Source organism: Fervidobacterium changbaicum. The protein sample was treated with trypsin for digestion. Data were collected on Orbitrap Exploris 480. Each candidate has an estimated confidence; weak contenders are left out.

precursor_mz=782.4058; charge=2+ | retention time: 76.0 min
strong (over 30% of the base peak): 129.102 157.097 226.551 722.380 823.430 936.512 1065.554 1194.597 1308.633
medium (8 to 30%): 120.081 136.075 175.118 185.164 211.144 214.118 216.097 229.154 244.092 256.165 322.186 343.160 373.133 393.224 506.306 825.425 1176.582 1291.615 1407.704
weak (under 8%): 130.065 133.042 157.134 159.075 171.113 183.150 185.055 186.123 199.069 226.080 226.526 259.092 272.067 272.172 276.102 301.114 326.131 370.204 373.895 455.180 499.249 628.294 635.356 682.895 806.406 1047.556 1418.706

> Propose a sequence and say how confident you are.
1) GVVNEELTSEIAFR (99%)

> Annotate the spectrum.
y1 175.118, y2 322.186, y3 393.224, y4 506.306, y6 722.380, y7 823.430, y8 936.512, y9 1065.554, y10 1194.597, y11 1308.633, y12 1407.704, b2 157.097, b3 256.165, b4 370.204, b5 499.249, b6 628.294, y7-NH3 806.406, y10-H2O 1176.582, y11-NH3 1291.615, a2 129.102, int. VN-CO 186.123, int. VN 214.118, int. NE-CO 216.097, int. NE-H2O 226.080, int. NE 244.092, int. EE 259.092, int. VNE 343.160, int. NEE 373.133, imm. F 120.081

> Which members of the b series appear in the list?
b2, b3, b4, b5 and b6.

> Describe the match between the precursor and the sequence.
The calculated value is m/z 782.4043, and the resulting error is +1.9 ppm.